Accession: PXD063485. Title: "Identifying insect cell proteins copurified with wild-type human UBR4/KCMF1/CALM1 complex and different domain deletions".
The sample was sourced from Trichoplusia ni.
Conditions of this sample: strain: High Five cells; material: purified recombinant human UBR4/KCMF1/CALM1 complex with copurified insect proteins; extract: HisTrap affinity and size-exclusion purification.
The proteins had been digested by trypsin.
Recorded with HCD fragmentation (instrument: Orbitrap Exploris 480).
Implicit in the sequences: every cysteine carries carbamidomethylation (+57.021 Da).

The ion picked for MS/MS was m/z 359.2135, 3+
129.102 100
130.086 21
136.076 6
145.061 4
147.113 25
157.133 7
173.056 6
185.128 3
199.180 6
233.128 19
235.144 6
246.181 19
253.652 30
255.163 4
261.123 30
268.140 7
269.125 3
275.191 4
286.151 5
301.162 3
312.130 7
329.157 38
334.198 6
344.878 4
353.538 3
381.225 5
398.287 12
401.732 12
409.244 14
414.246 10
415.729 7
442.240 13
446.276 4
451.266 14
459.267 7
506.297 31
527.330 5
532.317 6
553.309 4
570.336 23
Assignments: 147.11 [y1], 246.18 [y2], 409.24 [y3], 506.30 [y4], 253.65 [y4 2+], 173.06 [b1], 329.16 [b2], 442.24 [b3], 570.34 [b4], 334.20 [b5 2+], 415.73 [b6 2+], 129.10 [y1-H2O], 130.09 [y1-NH3], 312.13 [b2-NH3], 553.31 [b4-NH3], 145.06 [a1], 301.16 [a2], 414.25 [a3], 353.54 [precursor-NH3 3+], 233.13 [internal PY-CO], 261.12 [internal PY], 398.29 [internal RLK], 136.08 [immonium Y]
Top hit: [Carbamyl]-ERLKPYVK
Posterior probability: 65%
Lower-ranked matches: ERLK[Carbamyl]PYVK, 10%
Positional isomers that this scan does not fully resolve.
Neutral mass: 1074.619 Da